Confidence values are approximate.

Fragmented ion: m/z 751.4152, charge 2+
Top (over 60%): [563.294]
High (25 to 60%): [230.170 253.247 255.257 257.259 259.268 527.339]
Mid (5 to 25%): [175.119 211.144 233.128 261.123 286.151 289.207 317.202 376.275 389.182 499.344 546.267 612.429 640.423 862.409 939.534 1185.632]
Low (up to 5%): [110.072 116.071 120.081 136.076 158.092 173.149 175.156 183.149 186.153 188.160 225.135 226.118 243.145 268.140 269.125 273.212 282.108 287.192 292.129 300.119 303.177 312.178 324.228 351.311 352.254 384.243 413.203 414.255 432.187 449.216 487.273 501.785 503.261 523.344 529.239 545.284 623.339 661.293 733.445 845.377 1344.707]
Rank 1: [+229.1629]-SPLLPSDPYQR
Posterior probability: 99%
Calculated monoisotopic mass: 1500.8139 Da | Mass error: +1.3 ppm | Matched intensity: 63% | Bond coverage: 7 of 10 | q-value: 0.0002 | Observed mass: 1500.816 Da
Annotation:
- Y immonium, 136.076
- y1-NH3, 158.092
- y1, 175.119
- internal PL-CO, 183.149
- internal PL, 211.144
- cleaved tag, 230.170
- internal PY-CO, 233.128
- internal PY, 261.123
- internal PSD-H2O, 282.108
- y2-NH3, 286.151
- a1, 289.207
- internal YQ, 292.129
- internal PSD, 300.119
- y2, 303.177
- b1, 317.202
- internal PLL, 324.228
- internal PYQ, 389.182
- internal LPSD, 413.203
- b2, 414.255
- y3-NH3, 449.216
- a3, 499.344
- b3, 527.339
- y4-H2O, 545.284
- y4-NH3, 546.267
- y4, 563.294
- a4, 612.429
- internal PLLPSD, 623.339
- b4, 640.423
- y5-NH3, 661.293
- y7-NH3, 845.377
- y7, 862.409
- b7, 939.534
- y10, 1185.632

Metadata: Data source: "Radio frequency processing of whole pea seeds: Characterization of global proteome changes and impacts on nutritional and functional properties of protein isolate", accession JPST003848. The origin of the sample is Lathyrus oleraceus subsp. oleraceus. Protein digestion was performed with trypsin. These spectra were measured on Q Exactive.